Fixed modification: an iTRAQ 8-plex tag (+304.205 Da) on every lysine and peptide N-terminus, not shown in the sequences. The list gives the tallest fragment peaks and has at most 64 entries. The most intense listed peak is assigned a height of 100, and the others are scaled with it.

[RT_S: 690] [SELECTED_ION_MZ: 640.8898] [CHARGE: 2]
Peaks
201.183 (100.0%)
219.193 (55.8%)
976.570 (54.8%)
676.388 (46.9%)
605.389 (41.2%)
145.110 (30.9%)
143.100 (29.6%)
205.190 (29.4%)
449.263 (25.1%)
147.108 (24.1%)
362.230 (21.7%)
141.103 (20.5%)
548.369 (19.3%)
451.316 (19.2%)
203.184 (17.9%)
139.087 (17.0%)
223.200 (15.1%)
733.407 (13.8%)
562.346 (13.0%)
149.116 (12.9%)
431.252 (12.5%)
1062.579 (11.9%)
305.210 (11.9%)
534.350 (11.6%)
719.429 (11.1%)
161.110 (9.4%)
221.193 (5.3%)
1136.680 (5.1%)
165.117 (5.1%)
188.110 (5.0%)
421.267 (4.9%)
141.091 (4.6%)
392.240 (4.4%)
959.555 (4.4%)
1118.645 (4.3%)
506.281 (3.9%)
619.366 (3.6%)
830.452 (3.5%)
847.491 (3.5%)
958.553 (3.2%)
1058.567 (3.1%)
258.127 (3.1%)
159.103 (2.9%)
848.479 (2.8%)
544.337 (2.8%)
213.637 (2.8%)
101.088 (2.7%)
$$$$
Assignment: GSINPGK 70% or GSLNPGK 30%
I/L variants: identical fragment masses.
Matched peaks (best match): b(4) = 676.39 | y(3) = 605.39 | b(2) = 449.26 | b(1) = 362.23 | y(1) = 451.32 | b(3) = 562.35 | b(2)-18 = 431.25 | whole tag = 305.21 | a(3) = 534.35 | y(4) = 719.43 | a(2) = 421.27 | b(3)-18 = 544.34

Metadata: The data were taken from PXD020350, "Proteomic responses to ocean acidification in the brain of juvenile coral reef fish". Sample organism: Acanthochromis polyacanthus. Sample conditions: material: whole brain; time: juvenile, 5 weeks old; extract: protein, tryptic peptides, SCX fractionated; mixed channels: control and elevated CO2 (short-term, long-term, inter-generational) for sensitive and tolerant parental phenotypes. enzyme=trypsin. Instrument = Q Exactive HF.